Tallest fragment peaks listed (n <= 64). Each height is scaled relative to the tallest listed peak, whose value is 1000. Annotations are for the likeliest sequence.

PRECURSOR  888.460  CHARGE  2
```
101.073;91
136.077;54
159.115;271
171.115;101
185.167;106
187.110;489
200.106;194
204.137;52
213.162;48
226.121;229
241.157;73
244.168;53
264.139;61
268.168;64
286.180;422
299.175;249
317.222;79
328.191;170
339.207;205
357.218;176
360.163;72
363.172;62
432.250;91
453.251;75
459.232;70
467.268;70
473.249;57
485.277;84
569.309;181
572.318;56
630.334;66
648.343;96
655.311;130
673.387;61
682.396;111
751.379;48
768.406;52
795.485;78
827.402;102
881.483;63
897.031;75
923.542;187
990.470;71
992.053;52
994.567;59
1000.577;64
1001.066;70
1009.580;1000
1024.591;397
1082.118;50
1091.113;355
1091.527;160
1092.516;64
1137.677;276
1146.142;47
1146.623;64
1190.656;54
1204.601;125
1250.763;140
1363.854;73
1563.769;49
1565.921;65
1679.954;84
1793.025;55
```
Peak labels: 827.402 is y7; 990.470 is y8; 1204.601 is y10; 1563.769 is y13; 213.162 is b2; 328.191 is b3; 459.232 is b4; 572.318 is b5; 185.167 is a2; 136.077 is immonium Y
Potential peptides:
- LVDMLITYGFAEFEK, 90%
Chemical formula: C84H126N16O24S
Share of listed intensity explained: 10%
Bond coverage: 6 of 14
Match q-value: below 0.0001
Probably mixed in: SVVAQYPQLNSDLLITGALLHDLGK (3+, m/z 889.17): 187.110 is b2; 204.137 is y2; 286.180 is b3; 317.222 is y3; 357.218 is b4; 432.250 is y4; 485.277 is b5; 569.309 is y5; 648.343 is b6; 682.396 is y6; 795.485 is y7; 923.542 is y9; 1024.591 is y10; 1137.677 is y11; 1250.763 is y12; 1363.854 is y13; 1679.954 is y16; 1793.025 is y17

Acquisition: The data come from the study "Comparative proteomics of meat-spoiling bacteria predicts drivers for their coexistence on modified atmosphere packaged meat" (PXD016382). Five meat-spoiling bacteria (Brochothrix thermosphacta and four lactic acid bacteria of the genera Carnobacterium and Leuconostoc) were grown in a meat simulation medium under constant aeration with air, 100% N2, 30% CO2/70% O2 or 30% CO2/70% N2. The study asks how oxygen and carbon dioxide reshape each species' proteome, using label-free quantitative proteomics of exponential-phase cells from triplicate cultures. Sample conditions: material: bacterial cells; medium: meat simulation medium; time: exponential growth phase. Proteolysis: trypsin. Note that the data were acquired on Q Exactive HF-X with HCD fragmentation.